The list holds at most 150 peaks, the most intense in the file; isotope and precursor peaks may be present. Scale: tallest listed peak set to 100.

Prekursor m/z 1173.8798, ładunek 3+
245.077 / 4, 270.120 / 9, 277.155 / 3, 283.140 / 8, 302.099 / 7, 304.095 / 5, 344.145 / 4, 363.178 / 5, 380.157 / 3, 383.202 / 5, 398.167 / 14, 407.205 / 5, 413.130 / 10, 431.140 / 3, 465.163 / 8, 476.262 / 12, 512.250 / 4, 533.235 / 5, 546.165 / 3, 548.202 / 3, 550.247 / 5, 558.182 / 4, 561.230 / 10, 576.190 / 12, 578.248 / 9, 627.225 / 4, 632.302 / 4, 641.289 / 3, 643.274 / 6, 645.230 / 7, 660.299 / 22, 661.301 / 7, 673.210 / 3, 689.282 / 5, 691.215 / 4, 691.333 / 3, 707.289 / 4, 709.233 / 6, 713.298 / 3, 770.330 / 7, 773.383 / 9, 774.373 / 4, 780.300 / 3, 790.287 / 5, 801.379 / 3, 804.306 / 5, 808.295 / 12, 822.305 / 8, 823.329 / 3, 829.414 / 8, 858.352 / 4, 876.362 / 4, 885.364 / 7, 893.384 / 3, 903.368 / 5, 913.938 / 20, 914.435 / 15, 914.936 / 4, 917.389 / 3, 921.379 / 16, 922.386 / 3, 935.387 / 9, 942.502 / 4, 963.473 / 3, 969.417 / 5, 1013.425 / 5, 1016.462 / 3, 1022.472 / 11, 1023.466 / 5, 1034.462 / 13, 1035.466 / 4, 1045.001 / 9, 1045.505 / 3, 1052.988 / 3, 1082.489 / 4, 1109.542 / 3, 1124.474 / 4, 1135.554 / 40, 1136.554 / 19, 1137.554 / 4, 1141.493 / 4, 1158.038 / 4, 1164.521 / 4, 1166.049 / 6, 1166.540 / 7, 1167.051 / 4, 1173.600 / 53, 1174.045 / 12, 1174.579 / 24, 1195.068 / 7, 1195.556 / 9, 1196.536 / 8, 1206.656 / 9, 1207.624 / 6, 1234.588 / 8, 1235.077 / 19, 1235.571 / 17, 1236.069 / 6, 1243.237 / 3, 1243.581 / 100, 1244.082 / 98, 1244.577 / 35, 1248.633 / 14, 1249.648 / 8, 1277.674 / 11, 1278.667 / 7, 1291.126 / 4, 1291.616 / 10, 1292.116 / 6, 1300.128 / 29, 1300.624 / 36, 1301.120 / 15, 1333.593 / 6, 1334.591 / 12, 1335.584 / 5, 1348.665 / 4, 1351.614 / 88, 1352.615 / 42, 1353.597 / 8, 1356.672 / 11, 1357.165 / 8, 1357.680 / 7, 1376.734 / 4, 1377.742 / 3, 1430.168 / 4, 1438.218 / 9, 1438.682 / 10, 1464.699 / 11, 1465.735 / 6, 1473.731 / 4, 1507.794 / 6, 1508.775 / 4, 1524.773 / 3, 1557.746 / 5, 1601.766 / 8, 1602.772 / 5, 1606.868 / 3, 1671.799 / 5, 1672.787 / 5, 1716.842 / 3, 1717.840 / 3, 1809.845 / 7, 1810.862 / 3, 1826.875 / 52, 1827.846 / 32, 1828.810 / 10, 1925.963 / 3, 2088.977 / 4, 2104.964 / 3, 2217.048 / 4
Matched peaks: 270.120 -> y2+ +NH, 383.202 -> y3+ +L, 512.250 -> y4+ +E, 641.289 -> y5+ +E, 770.330 -> y6+ +E, 885.364 -> y7+ +D, 1013.425 -> y8+ +Q, 1141.493 -> y9+ +Q, 1351.614 -> y11+ +PL, 1464.699 -> y12+ +I, 1601.766 -> y13+ +H, 801.379 -> y13++, 1826.875 -> y15+ +PQ, 913.938 -> y15++, 1925.963 -> y16+ +V, 963.473 -> y16++, 2088.977 -> y17+ +Y, 1045.001 -> y17++, 1195.068 -> y20++ +GQD, 1243.581 -> y21++ +P, 1300.128 -> y22++ +L, 1356.672 -> y23++ +I, 1438.218 -> y24++ +Y, 344.145 -> b3+ +VDE, 645.230 -> b6+ +N[Deamidated]GE, 808.295 -> b7+ +Y, 921.379 -> b8+ +I, 1034.462 -> b9+ +L, 1333.593 -> y11-H2O+, 1334.591 -> y11-NH3+, 1809.845 -> y15-NH3+, 1158.038 -> y19-NH3++, 1234.588 -> y21-H2O++, 1235.077 -> y21-NH3++, 1291.126 -> y22-H2O++, 1291.616 -> y22-NH3++, 627.225 -> b6-H2O+, 790.287 -> b7-H2O+, 903.368 -> b8-H2O+, 1016.462 -> b9-H2O+, 893.384 -> a8+, 245.077 -> int DE, 277.155 -> int YI, 283.140 -> int PGQ, 302.099 -> int EN[Deamidated]G, 363.178 -> int PQH, 398.167 -> int PGQD, 431.140 -> int EN[Deamidated]GE, 465.163 -> int N[Deamidated]GEY, 476.262 -> int PQHI, 561.230 -> int PGQDY, 660.299 -> int PGQDYV, 661.301 -> int PGQDYV M+1, 914.435 -> y15++ M+1, 914.936 -> y15++ M+2, 922.386 -> b8+ M+1, 1035.466 -> b9+ M+1, 1045.505 -> y17++ M+1, 1235.571 -> y21-NH3++ M+1, 1236.069 -> y21-NH3++ M+2, 1244.082 -> y21++ M+1, 1244.577 -> y21++ M+2, 1292.116 -> y22-NH3++ M+1, 1300.624 -> y22++ M+1, 1301.120 -> y22++ M+2, 1335.584 -> y11-NH3+ M+1, 1352.615 -> y11+ M+1, 1357.165 -> y23++ M+1, 1602.772 -> y13+ M+1, 1810.862 -> y15-NH3+ M+1
Peptide matches:
#1 VDEN[Deamidated]GEYILPGQDYVPQHIPLQQDEEELNH | 95%
PTMs: deamidation on N4
Elemental formula: C154H227N39O56
Bond coverage: 20 of 29
Precursor neutral mass: 3518.618 Da
Order not shown by the fragments: V1-E3, N4-E6, G11-D13, P16-Q17, P20-L21, N29-H30

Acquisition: organism=Maribacter sp. MAR_2009_72. Recorded for this sample: strain: MAR_2009_72 (DSM 29384); material: cells; medium: HaHa_100V with 0.3 g/L casamino acids; treatment: galactose; dose: 2 g/L; time: harvest at OD600 0.25. The enzyme used for digestion was trypsin. How were the spectra acquired? On Q Exactive HF, using HCD.